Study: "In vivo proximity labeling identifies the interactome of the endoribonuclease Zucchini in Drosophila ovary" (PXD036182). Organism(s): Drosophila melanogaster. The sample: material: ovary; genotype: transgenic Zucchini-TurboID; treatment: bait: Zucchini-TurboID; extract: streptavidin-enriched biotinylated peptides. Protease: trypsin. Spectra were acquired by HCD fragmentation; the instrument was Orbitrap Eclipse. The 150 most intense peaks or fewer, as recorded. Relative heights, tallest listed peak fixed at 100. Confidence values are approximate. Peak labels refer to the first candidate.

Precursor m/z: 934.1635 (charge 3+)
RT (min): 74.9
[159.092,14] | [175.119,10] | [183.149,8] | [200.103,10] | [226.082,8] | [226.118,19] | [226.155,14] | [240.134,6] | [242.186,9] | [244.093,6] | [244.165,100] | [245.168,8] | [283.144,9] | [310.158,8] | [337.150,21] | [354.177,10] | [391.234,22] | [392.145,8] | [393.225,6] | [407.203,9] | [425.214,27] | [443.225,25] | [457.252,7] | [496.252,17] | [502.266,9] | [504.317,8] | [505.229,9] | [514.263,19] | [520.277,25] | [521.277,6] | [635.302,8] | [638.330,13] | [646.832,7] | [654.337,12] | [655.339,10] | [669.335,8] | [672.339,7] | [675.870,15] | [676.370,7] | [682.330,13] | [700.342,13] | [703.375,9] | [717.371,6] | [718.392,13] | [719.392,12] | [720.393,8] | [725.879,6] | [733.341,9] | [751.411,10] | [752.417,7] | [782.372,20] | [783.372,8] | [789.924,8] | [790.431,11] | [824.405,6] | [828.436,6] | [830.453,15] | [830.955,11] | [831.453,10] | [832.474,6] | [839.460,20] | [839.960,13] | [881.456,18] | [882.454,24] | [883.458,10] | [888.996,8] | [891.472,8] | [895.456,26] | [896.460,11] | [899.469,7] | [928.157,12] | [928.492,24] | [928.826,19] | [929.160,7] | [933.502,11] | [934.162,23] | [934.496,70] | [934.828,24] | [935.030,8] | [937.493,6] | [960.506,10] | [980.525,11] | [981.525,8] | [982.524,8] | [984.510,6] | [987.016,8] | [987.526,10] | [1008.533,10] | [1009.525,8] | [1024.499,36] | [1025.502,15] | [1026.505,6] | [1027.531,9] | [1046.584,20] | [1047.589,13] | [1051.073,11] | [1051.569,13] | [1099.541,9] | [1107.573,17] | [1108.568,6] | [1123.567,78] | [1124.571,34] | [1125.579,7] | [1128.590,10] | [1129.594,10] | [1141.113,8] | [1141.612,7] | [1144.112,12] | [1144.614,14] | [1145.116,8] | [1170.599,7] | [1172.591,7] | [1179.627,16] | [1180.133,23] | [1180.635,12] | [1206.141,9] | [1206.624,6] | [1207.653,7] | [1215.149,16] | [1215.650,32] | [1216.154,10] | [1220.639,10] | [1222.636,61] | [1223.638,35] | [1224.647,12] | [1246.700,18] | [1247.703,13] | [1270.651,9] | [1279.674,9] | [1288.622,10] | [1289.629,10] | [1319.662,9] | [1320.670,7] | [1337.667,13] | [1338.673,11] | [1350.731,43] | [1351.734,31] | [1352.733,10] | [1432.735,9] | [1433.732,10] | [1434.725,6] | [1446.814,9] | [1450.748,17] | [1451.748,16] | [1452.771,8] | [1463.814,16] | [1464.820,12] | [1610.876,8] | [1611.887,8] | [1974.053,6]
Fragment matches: 244.165 -> y2 +PK, 391.234 -> y3 +F, 520.277 -> y4 +E, 635.302 -> y5 +D, 782.372 -> y6 +F, 895.456 -> y7 +L, 1024.499 -> y8 +E, 1123.567 -> y9 +V, 1222.636 -> y10 +V, 1350.731 -> y11 +K, 675.870 -> y11 2+, 1463.814 -> y12 +I, 1610.876 -> y13 +F, 987.016 -> y16 2+ +AQY, 1051.073 -> y17 2+ +K, 1144.112 -> y18 2+ +W, 1179.627 -> y19 2+ +A, 1215.149 -> y20 2+ +A, 244.093 -> b2 +EN, 443.225 -> b4 +KA, 514.263 -> b5 +A, 700.342 -> b6 +W, 828.436 -> b7 +K, 899.469 -> b8 +A, 1027.531 -> b9 +Q, 1337.667 -> b11 +YF, 669.335 -> b11 2+, 1450.748 -> b12 +I, 725.879 -> b12 2+, 789.924 -> b13 2+ +K, 839.460 -> b14 2+ +V, 888.996 -> b15 2+ +V, 1141.113 -> b19 2+, 226.155 -> y2-H2O, 502.266 -> y4-H2O, 1206.141 -> y20-H2O 2+, 226.082 -> b2-H2O, 354.177 -> b3-H2O, 425.214 -> b4-H2O, 496.252 -> b5-H2O, 682.330 -> b6-H2O, 881.456 -> b8-H2O, 882.454 -> b8-NH3, 1172.591 -> b10-H2O, 1319.662 -> b11-H2O, 1432.735 -> b12-H2O, 1433.732 -> b12-NH3, 717.371 -> b12-NH3 2+, 830.453 -> b14-H2O 2+, 1270.651 -> b21-NH3 2+, 928.157 -> parent-H2O 3+, 928.492 -> parent-NH3 3+, 934.162 -> parent 3+, 200.103 -> AQ internal, 242.186 -> IK internal, 392.145 -> FDE internal, 457.252 -> KAAW internal, 505.229 -> ELFD internal, 159.092 -> imm(W), 245.168 -> y2 13C, 521.277 -> y4 13C, 676.370 -> y11 2+ 13C, 783.372 -> y6 13C, 790.431 -> b13 2+ 13C, 830.955 -> b14-H2O 2+ 13C, 831.453 -> b14-H2O 2+ 13C2, 839.960 -> b14 2+ 13C, 883.458 -> b8-NH3 13C, 896.460 -> y7 13C, 928.826 -> parent-NH3 3+ 13C, 929.160 -> parent-NH3 3+ 13C2, 934.496 -> parent 3+ 13C, 934.828 -> parent 3+ 13C2, 987.526 -> y16 2+ 13C, 1025.502 -> y8 13C, 1026.505 -> y8 13C2, 1051.569 -> y17 2+ 13C, 1124.571 -> y9 13C, 1125.579 -> y9 13C2, 1141.612 -> b19 2+ 13C, 1144.614 -> y18 2+ 13C, 1145.116 -> y18 2+ 13C2, 1180.133 -> y19 2+ 13C, 1180.635 -> y19 2+ 13C2, 1215.650 -> y20 2+ 13C, 1216.154 -> y20 2+ 13C2, 1223.638 -> y10 13C, 1224.647 -> y10 13C2, 1320.670 -> b11-H2O 13C, 1338.673 -> b11 13C, 1351.734 -> y11 13C, 1352.733 -> y11 13C2, 1434.725 -> b12-NH3 13C, 1451.748 -> b12 13C, 1464.820 -> y12 13C, 1611.887 -> y13 13C
Best match: ENKAAWKAQYFIKVVELFDEFPK
How sure: firm
Theoretical neutral mass: 2799.4636 Da
Precursor mass error: +1.8 ppm
Share of listed intensity explained: 75%
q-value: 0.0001
From protein: Large ribosomal subunit protein uL10 (RpLP0, P19889)
Position in protein: 4-26
Order not fixed by the main ion series: E1-N2, P22-K23